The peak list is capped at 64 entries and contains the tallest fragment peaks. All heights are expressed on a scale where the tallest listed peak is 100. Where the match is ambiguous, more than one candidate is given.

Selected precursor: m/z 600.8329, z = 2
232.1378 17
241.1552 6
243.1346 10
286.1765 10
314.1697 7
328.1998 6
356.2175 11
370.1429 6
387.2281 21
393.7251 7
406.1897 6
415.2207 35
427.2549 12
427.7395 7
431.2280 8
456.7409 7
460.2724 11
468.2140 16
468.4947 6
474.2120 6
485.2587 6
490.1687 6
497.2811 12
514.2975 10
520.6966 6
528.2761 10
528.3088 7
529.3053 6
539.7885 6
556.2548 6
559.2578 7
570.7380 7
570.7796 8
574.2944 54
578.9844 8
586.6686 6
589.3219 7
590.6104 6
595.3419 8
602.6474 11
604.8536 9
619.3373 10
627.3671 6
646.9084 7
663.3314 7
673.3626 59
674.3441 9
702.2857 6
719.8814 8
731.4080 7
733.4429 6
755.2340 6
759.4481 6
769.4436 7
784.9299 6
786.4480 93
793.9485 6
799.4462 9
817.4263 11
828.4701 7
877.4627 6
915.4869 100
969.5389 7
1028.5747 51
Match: TAIELVDNIGR (confident, 99%)
Modifications: none; Calculated monoisotopic mass: 1199.6510 Da; Precursor error: +0.2 ppm; Species: Brucella abortus; Order taken from the database: T1-A2, D7-I9, G10-R11
Ion assignments: 915.49 is y8 | 786.45 is y7 | 673.36 is y6 | 574.29 is y5 | 1028.57 is y9 | 415.22 is b4 | 232.14 is y2 | 427.25 is internal AIEL | 356.22 is internal IEL | 243.13 is internal IE | 286.18 is b3 | 528.31 is b5 | 393.73 is y7++ | 969.54 is b9 | 314.17 is internal AIE | 328.20 is y3-NH3 | 627.37 is b6

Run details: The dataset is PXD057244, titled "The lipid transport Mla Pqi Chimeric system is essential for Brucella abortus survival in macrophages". The biological source of the sample is Brucella abortus. Sample conditions: material: cell lysate; extract: Strep-tag affinity pull-down of MpcA (MagStrep XT beads). Digestion of the proteins employed trypsin. Mass spectrometer: timsTOF Pro.